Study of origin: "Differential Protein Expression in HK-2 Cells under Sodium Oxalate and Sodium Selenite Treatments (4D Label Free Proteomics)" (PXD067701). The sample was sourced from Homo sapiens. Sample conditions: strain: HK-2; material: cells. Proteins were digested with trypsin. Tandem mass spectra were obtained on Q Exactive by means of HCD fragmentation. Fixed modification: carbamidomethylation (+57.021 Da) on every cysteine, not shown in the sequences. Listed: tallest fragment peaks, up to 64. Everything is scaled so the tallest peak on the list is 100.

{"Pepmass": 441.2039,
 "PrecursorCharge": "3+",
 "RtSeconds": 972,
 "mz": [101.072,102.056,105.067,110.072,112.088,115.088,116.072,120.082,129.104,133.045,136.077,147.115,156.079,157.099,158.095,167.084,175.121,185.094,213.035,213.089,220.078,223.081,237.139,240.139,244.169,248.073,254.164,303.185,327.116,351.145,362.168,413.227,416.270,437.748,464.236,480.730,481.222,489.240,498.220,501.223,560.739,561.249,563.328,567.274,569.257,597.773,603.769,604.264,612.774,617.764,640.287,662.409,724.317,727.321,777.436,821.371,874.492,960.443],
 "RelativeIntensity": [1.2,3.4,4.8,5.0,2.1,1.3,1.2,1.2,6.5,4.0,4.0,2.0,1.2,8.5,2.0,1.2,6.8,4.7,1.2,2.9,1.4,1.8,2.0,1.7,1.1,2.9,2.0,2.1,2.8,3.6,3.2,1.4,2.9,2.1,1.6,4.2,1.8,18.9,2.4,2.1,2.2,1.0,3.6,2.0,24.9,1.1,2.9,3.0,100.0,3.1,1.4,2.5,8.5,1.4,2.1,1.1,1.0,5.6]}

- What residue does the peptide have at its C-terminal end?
  Arginine [R].

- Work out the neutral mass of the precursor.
  That works out to 1320.590 Da: (m/z − 1.00728) × 3.

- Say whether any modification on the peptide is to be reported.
  Nope.

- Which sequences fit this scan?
  - PSCPRPECYR [firm]

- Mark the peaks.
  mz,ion
175.121,y1
498.220,y3
724.317,y5
489.240,y7++
569.257,y8++
612.774,y9++
185.094,b2
158.095,y1-NH3
960.443,y7-NH3
480.730,y7-NH3++
560.739,y8-NH3++
603.769,y9-H2O++
604.264,y9-NH3++
167.084,b2-H2O
327.116,b3-H2O
157.099,a2
220.078,int(SC-CO)
248.073,int(SC)
254.164,int(PR)
102.056,Imm-E
112.088,Imm-R-NH3
133.045,Imm-C(cam)
136.077,Imm-Y

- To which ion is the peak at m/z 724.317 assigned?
  m/z 724.317 is y5: the last 5 residues (PECYR), charge 1+.

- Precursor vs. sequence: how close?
  Taking 441.1974 as the calculated m/z, the error equals +14.8 ppm.

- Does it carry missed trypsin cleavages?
  The peptide contains none.

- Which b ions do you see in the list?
  b2.